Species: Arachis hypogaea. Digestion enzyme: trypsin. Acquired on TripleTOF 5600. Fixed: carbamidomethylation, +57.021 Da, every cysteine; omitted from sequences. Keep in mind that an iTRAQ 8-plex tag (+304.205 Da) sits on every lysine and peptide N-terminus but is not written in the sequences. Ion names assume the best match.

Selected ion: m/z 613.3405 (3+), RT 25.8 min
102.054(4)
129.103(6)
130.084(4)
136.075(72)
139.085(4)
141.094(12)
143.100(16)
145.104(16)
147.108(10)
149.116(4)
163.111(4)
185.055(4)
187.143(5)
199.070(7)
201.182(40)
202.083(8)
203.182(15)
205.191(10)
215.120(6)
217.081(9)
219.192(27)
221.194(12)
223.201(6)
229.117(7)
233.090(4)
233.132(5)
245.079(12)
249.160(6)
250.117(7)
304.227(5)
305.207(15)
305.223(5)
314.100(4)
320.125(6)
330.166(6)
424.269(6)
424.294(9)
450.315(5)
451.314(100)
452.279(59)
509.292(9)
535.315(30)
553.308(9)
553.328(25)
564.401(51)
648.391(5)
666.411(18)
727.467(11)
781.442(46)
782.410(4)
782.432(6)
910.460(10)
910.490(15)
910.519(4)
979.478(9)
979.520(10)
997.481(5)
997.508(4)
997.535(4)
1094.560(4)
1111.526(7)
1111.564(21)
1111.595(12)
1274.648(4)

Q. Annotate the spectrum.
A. 451.31 = y(1); 564.40 = y(2); 727.47 = y(3); 452.28 = b(1); 553.33 = b(2); 666.41 = b(3); 781.44 = b(4); 910.49 = b(5); 997.51 = b(6); 1111.56 = b(7); 910.52 = y(5)-H2O; 535.32 = b(2)-H2O; 648.39 = b(3)-H2O; 979.52 = b(6)-H2O; 424.29 = a(1); 199.07 = internal ES-H2O; 202.08 = internal SN; 217.08 = internal ES; 229.12 = internal LD; 245.08 = internal DE; 330.17 = internal TLD; 102.05 = immonium E; 136.08 = immonium Y

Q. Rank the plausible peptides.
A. FTLDESNYIK [secure, 99%]

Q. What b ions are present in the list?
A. b1, b2, b3, b4, b5, b6 and b7.

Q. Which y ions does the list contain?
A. y1, y2 and y3.